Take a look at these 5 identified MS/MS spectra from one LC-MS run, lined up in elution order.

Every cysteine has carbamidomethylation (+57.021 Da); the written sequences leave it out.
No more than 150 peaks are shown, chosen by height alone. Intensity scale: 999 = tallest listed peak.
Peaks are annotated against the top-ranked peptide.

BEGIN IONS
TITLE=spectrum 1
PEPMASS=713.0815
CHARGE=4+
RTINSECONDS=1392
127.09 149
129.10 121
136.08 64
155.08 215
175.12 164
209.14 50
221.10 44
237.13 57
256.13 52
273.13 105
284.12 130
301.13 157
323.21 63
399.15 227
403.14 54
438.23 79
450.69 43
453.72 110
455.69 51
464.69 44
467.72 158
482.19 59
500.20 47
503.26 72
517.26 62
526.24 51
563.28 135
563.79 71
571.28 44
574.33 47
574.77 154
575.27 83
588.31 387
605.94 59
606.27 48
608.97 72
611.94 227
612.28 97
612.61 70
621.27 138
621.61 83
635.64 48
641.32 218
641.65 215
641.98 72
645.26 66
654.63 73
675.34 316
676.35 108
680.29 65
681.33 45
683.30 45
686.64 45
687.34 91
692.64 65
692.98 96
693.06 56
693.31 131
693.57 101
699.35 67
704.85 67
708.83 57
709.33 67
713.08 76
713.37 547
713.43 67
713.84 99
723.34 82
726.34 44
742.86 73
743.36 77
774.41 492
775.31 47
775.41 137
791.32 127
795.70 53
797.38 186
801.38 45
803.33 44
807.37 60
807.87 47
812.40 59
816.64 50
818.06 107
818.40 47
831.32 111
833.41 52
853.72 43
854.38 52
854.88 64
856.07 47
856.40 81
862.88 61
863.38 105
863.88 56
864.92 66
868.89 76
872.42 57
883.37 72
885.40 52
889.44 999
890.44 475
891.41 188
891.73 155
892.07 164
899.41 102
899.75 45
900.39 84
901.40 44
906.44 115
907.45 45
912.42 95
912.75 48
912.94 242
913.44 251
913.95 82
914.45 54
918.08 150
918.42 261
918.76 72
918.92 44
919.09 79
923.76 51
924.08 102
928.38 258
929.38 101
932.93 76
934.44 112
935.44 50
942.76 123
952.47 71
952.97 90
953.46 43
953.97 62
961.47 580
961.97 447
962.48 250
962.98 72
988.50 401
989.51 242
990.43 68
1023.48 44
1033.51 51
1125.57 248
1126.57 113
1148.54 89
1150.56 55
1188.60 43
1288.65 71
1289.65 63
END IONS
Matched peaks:
m/z 127.09: a2
m/z 136.08: Y immonium
m/z 155.08: b2
m/z 175.12: y1
m/z 209.14: HV-CO internal
m/z 237.13: HV internal
m/z 256.13: a3
m/z 284.12: b3
m/z 323.21: PPK internal
m/z 399.15: b4
m/z 403.14: GQ(+0.98)DT internal
m/z 438.23: PPKD internal
m/z 455.69: b8-H2O^2+
m/z 464.69: b8^2+
m/z 482.19: b5-H2O
m/z 500.20: b5
m/z 526.24: YQHP internal
m/z 563.28: y10^2+
m/z 563.79: y10^2+ iso1
m/z 571.28: y5-NH3
m/z 588.31: y5
m/z 608.97: y17^3+
m/z 621.27: b17^3+
m/z 621.61: b17^3+ iso1
m/z 641.32: y18^3+
m/z 641.65: y18^3+ iso1
m/z 641.98: y18^3+ iso2
m/z 645.26: b6-H2O
m/z 675.34: y6
m/z 676.35: y6 iso1
m/z 683.30: b12^2+
m/z 692.64: b19^3+
m/z 692.98: b19^3+ iso1
m/z 693.31: b19^3+ iso2
m/z 699.35: y13^2+
m/z 713.08: precursor^4+
m/z 742.86: y14^2+
m/z 743.36: y14^2+ iso1
m/z 774.41: y7
m/z 775.41: y7 iso1
m/z 791.32: b7
m/z 856.07: y23^3+
m/z 856.40: y23^3+ iso1
m/z 862.88: b16^2+
m/z 863.38: b16^2+ iso1
m/z 863.88: b16^2+ iso2
m/z 889.44: y8
m/z 890.44: y8 iso1
m/z 900.39: a8
m/z 901.40: a8 iso1
m/z 912.94: y17^2+
m/z 913.44: y17^2+ iso1
m/z 913.95: y17^2+ iso2
m/z 914.45: y17^2+ iso3
m/z 918.08: y25^3+
m/z 918.42: y25^3+ iso1
m/z 918.76: y25^3+ iso2
m/z 919.09: y25^3+ iso3
m/z 928.38: b8
m/z 929.38: b8 iso1
m/z 952.47: y18-H2O^2+
m/z 952.97: y18-NH3^2+
m/z 953.46: y18-NH3^2+ iso1
m/z 953.97: y18-NH3^2+ iso2
m/z 961.47: y18^2+
m/z 961.97: y18^2+ iso1
m/z 962.48: y18^2+ iso2
m/z 962.98: y18^2+ iso3
m/z 988.50: y9
m/z 989.51: y9 iso1
m/z 1125.57: y10
m/z 1126.57: y10 iso1
Interpretation: PGQ(+0.98)DTYQHPPKDSSGQHVDVSPTSQR, probability 0.99
Chemical formula: C119H181N37O45; Bonds covered: 17 of 25

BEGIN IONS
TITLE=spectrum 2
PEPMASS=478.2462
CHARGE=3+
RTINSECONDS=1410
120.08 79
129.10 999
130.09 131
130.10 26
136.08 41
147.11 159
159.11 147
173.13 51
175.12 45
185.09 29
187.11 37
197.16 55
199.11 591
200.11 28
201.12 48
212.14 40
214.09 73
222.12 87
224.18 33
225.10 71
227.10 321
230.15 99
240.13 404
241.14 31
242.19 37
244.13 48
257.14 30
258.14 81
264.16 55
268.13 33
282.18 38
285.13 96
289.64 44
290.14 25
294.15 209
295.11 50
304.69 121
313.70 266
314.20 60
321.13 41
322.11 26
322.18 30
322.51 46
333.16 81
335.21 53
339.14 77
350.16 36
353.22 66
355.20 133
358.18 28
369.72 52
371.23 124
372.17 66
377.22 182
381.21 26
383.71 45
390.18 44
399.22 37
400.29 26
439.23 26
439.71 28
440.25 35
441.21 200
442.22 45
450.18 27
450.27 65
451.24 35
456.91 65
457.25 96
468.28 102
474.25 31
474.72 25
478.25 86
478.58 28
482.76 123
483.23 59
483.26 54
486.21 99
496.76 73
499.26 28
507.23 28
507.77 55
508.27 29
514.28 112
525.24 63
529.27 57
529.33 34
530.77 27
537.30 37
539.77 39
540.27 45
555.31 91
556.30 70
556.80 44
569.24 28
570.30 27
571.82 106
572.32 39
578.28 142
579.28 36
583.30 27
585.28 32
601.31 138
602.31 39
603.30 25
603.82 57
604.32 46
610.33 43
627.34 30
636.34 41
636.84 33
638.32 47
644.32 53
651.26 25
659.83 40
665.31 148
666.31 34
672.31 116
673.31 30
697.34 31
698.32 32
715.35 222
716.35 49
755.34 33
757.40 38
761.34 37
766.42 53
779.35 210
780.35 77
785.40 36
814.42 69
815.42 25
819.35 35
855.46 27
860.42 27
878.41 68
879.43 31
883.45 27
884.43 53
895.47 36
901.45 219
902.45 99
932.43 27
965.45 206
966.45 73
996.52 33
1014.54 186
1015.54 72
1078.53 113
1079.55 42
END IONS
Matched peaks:
m/z 120.08: F immonium
m/z 129.10: y1-H2O
m/z 130.09: y1-NH3
m/z 130.10: y1-H2O iso1
m/z 147.11: y1
m/z 199.11: a2
m/z 200.11: a2 iso1
m/z 227.10: b2
m/z 230.15: y2-CH4SO
m/z 289.64: y4^2+
m/z 290.14: y4^2+ iso1
m/z 294.15: y2
m/z 321.13: NSH-H2O internal
m/z 333.16: y5^2+
m/z 339.14: NSH internal
m/z 353.22: EKL-H2O internal
m/z 355.20: b3
m/z 358.18: y6-CH4SO^2+
m/z 371.23: EKL internal
m/z 372.17: SHF internal
m/z 377.22: y3-CH4SO
m/z 390.18: y6^2+
m/z 439.71: y7^2+
m/z 441.21: y3
m/z 450.27: b4-H2O
m/z 456.91: precursor-CH4SO^3+
m/z 457.25: precursor-CH4SO^3+ iso1
m/z 468.28: b4
m/z 474.72: y8-NH3^2+
m/z 478.25: precursor^3+
m/z 478.58: precursor^3+ iso1
m/z 483.23: y8^2+
m/z 486.21: NSHF internal
m/z 496.76: b9^2+
m/z 507.77: y9-CH4SO^2+
m/z 508.27: y9-CH4SO^2+ iso1
m/z 514.28: y4-CH4SO
m/z 530.77: y9-H2O^2+
m/z 537.30: b5-H2O
m/z 539.77: y9^2+
m/z 540.27: y9^2+ iso1
m/z 555.31: b5
m/z 570.30: b10^2+
m/z 571.82: y10-CH4SO^2+
m/z 572.32: y10-CH4SO^2+ iso1
m/z 578.28: y4
m/z 579.28: y4 iso1
m/z 601.31: y5-CH4SO
m/z 602.31: y5-CH4SO iso1
m/z 603.82: y10^2+
m/z 604.32: y10^2+ iso1
m/z 665.31: y5
m/z 666.31: y5 iso1
m/z 715.35: y6-CH4SO
m/z 716.35: y6-CH4SO iso1
m/z 761.34: y6-H2O
m/z 779.35: y6
m/z 780.35: y6 iso1
m/z 814.42: y7-CH4SO
m/z 815.42: y7-CH4SO iso1
m/z 855.46: b8
m/z 878.41: y7
m/z 901.45: y8-CH4SO
m/z 902.45: y8-CH4SO iso1
m/z 965.45: y8
m/z 966.45: y8 iso1
m/z 1014.54: y9-CH4SO
m/z 1015.54: y9-CH4SO iso1
m/z 1078.53: y9
m/z 1079.55: y9 iso1
Interpretation: PEKLSVNSHFM(+15.99)K, probability 0.99
Chemical formula: C63H101N17O19S; Bonds covered: 10 of 11

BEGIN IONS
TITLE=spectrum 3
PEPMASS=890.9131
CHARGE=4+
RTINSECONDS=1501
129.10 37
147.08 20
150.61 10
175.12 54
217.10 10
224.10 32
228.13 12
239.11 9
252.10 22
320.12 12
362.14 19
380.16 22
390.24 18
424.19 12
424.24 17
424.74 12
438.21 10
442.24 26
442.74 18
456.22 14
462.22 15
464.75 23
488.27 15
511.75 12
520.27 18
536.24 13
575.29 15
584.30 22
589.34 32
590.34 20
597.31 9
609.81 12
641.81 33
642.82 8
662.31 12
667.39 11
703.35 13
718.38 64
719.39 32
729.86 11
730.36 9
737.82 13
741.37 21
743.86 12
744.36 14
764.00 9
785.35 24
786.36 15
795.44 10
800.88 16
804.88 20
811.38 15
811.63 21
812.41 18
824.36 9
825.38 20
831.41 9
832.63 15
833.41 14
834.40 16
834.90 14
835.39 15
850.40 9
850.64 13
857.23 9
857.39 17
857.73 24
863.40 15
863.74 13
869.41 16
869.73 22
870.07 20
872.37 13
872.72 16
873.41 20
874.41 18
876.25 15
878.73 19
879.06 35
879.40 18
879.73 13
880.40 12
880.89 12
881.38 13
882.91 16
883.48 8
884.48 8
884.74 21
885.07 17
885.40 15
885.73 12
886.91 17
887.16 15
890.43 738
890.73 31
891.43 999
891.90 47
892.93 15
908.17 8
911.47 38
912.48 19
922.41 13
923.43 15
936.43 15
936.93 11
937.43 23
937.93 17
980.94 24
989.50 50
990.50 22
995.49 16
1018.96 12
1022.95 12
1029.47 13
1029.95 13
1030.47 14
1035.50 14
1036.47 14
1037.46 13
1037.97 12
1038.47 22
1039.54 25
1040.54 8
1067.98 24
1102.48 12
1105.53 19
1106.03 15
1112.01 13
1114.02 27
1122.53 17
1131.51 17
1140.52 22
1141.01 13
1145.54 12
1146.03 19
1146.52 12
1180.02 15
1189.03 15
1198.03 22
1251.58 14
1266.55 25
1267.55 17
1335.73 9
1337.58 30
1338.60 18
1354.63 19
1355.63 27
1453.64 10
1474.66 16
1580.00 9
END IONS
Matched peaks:
m/z 147.08: y1
m/z 217.10: a2
m/z 320.12: DGF internal
m/z 424.19: NTAH internal
m/z 438.21: y4-H2O
m/z 456.22: y4
m/z 511.75: b9-NH3^2+
m/z 520.27: b9^2+
m/z 575.29: b10-H2O^2+
m/z 584.30: b10^2+
m/z 641.81: b11^2+
m/z 667.39: PRKDAV internal
m/z 737.82: y14^2+
m/z 741.37: b6
m/z 743.86: b13^2+
m/z 744.36: b13^2+ iso1
m/z 785.35: y8
m/z 786.36: y8 iso1
m/z 800.88: b14^2+
m/z 812.41: b7
m/z 872.37: y17-NH3^2+
m/z 880.89: y17^2+
m/z 881.38: y17^2+ iso1
m/z 883.48: a8
m/z 884.48: a8 iso1
m/z 911.47: b8
m/z 912.48: b8 iso1
m/z 922.41: y9
m/z 937.43: y18^2+
m/z 937.93: y18^2+ iso1
m/z 980.94: y19^2+
m/z 1029.47: y20-NH3^2+
m/z 1035.50: b19-NH3^2+
m/z 1036.47: y10
m/z 1039.54: b9
m/z 1040.54: b9 iso1
m/z 1131.51: y22-NH3^2+
m/z 1189.03: y23-NH3^2+
m/z 1266.55: y12
m/z 1267.55: y12 iso1
m/z 1337.58: y13
m/z 1474.66: y14
Interpretation: M(+15.99)PPRKDAVQQDGFNSLNTAHATENHGTGNHTAQ, probability 0.99
Chemical formula: C146H226N50O53S; Bonds covered: 18 of 32

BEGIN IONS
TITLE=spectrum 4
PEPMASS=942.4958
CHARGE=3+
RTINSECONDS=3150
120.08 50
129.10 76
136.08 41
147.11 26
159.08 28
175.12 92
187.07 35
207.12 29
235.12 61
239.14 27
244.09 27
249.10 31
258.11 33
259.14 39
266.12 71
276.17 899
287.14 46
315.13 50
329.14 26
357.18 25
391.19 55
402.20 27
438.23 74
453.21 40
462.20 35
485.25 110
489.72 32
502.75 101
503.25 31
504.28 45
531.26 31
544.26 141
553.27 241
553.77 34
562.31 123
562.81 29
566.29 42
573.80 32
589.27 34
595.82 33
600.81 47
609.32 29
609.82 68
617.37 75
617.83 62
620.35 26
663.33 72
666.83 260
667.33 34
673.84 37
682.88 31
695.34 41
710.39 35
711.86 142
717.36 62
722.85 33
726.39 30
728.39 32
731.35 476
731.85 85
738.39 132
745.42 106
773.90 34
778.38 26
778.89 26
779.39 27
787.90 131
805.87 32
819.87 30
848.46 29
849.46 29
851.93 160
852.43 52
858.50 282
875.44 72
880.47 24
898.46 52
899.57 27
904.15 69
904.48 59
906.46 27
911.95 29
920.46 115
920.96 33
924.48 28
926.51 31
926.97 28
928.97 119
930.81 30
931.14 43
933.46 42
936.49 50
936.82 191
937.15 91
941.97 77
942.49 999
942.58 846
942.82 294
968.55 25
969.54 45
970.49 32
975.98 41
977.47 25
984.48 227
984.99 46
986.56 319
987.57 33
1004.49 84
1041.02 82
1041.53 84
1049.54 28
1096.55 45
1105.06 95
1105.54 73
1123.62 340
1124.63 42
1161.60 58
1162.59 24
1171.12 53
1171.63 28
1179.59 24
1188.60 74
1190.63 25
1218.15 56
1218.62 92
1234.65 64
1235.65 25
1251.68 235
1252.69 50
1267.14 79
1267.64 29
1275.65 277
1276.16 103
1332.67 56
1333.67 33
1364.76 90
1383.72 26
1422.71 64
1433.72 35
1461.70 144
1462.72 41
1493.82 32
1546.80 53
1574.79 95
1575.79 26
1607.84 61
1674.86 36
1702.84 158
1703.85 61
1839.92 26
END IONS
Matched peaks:
m/z 159.08: a2
m/z 175.12: y1
m/z 187.07: b2
m/z 244.09: NE internal
m/z 258.11: b3
m/z 259.14: y2-NH3
m/z 266.12: QH internal
m/z 276.17: y2
m/z 329.14: b4
m/z 357.18: LNE internal
m/z 391.19: y3
m/z 438.23: b9^2+
m/z 485.25: b5
m/z 502.75: b10^2+
m/z 503.25: b10^2+ iso1
m/z 504.28: y4
m/z 544.26: b11-H2O^2+
m/z 553.27: b11^2+
m/z 553.77: b11^2+ iso1
m/z 562.31: y9^2+
m/z 562.81: y9^2+ iso1
m/z 600.81: b12-H2O^2+
m/z 609.82: b12^2+
m/z 617.83: y10-NH3^2+
m/z 666.83: b13^2+
m/z 667.33: b13^2+ iso1
m/z 682.88: y11^2+
m/z 710.39: a8
m/z 722.85: b14-NH3^2+
m/z 728.39: y6-NH3
m/z 731.35: b14^2+
m/z 731.85: b14^2+ iso1
m/z 738.39: b8
m/z 745.42: y6
m/z 778.89: b15-H2O^2+
m/z 779.39: b15-H2O^2+ iso1
m/z 787.90: b15^2+
m/z 851.93: b16^2+
m/z 852.43: b16^2+ iso1
m/z 858.50: y7
m/z 875.44: b9
m/z 880.47: y23^3+
m/z 904.15: y24^3+
m/z 904.48: y24^3+ iso1
m/z 911.95: b17-NH3^2+
m/z 920.46: b17^2+
m/z 920.96: b17^2+ iso1
m/z 936.49: precursor-H2O^3+
m/z 936.82: precursor-NH3^3+
m/z 937.15: precursor-NH3^3+ iso1
m/z 942.49: precursor^3+
m/z 942.82: precursor^3+ iso1
m/z 968.55: y8-H2O
m/z 975.98: b18-NH3^2+
m/z 984.48: b18^2+
m/z 984.99: b18^2+ iso1
m/z 986.56: y8
m/z 987.57: y8 iso1
m/z 1004.49: b10
m/z 1041.02: b19^2+
m/z 1041.53: b19^2+ iso1
m/z 1096.55: b20-NH3^2+
m/z 1105.06: b20^2+
m/z 1105.54: b11
m/z 1123.62: y9
m/z 1124.63: y9 iso1
m/z 1161.60: b21^2+
m/z 1171.12: y20^2+
m/z 1171.63: y20^2+ iso1
m/z 1190.63: a12
m/z 1218.15: b22^2+
m/z 1218.62: b12
m/z 1234.65: y10-NH3
m/z 1235.65: y10-NH3 iso1
m/z 1251.68: y10
m/z 1252.69: y10 iso1
m/z 1267.14: b23-NH3^2+
m/z 1267.64: b23-NH3^2+ iso1
m/z 1275.65: b23^2+
m/z 1276.16: b23^2+ iso1
m/z 1332.67: b13
m/z 1333.67: b13 iso1
m/z 1364.76: y11
m/z 1433.72: a14
m/z 1461.70: b14
m/z 1462.72: b14 iso1
m/z 1546.80: a15
m/z 1574.79: b15
m/z 1575.79: b15 iso1
m/z 1607.84: y13
m/z 1674.86: a16
m/z 1702.84: b16
m/z 1703.85: b16 iso1
Interpretation: DAAARPGVHETLNEIQHQLQLLDTR, probability 0.99
Chemical formula: C120H197N39O40; Bonds covered: 22 of 24

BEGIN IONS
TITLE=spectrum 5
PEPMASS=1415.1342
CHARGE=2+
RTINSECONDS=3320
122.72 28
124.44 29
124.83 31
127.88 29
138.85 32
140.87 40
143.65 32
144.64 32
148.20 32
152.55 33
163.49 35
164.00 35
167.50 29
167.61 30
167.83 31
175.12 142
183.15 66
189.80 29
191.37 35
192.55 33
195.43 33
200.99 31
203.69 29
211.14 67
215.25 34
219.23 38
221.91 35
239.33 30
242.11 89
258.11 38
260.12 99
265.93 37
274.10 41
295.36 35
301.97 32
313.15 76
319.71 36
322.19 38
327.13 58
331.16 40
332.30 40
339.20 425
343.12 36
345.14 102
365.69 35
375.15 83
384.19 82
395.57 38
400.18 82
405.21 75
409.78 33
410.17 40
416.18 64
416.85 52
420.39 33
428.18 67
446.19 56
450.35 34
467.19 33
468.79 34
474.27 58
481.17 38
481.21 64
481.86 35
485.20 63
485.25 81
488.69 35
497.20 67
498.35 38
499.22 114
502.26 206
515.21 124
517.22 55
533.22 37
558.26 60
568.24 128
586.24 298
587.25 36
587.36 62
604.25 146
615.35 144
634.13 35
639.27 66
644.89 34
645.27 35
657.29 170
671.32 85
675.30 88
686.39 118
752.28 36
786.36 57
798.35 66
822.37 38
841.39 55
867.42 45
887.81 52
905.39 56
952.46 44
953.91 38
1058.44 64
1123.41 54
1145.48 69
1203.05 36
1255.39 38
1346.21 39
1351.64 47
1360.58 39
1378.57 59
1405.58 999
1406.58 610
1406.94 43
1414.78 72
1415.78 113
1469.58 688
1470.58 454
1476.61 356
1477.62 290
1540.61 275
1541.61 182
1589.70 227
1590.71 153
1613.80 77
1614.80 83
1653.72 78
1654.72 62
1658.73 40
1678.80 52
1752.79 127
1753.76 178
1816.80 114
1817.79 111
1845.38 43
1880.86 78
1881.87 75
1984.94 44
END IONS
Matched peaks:
m/z 175.12: y1
m/z 242.11: b3-H2O
m/z 258.11: DAA internal
m/z 260.12: b3
m/z 274.10: ASD internal
m/z 313.15: b4-H2O
m/z 322.19: y2
m/z 331.16: b4
m/z 339.20: PLQ internal
m/z 345.14: ASDA internal
m/z 375.15: TASD internal
m/z 400.18: b5-H2O
m/z 405.21: LQY internal
m/z 485.25: y3
m/z 497.20: GEYF internal
m/z 515.21: b6-H2O
m/z 533.22: b6
m/z 586.24: b7-H2O
m/z 587.25: b7-H2O iso1
m/z 604.25: b7
m/z 615.35: PLQYL internal
m/z 657.29: b8-H2O
m/z 671.32: y5
m/z 675.30: b8
m/z 686.39: PLQYLA internal
m/z 841.39: y7-CH4SO
m/z 867.42: b10-H2O
m/z 905.39: y7
m/z 1058.44: y9-CH4SO
m/z 1145.48: y10-CH4SO
m/z 1405.58: y12-CH4SO
m/z 1406.58: y12-CH4SO iso1
m/z 1469.58: y12
m/z 1470.58: y12 iso1
m/z 1540.61: y13
m/z 1541.61: y13 iso1
m/z 1653.72: y14
m/z 1654.72: y14 iso1
m/z 1816.80: y15
m/z 1817.79: y15 iso1
Interpretation: SATASDAAPLQYLAPYSGCSM(+15.99)GEYFR, probability 0.98
Chemical formula: C123H181N31O42S2; Bonds covered: 14 of 25

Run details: Material from Homo sapiens was analysed. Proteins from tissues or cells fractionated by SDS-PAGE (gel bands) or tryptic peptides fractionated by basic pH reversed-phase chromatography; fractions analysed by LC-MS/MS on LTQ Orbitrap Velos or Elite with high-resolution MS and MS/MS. The sample: clinical group: histologically normal; time: fetal; material: heart; extract: basic reversed-phase peptide fractionation; method: basic reversed-phase fractionation, LTQ Orbitrap Elite; fraction: 26. How were the ions fragmented? By HCD.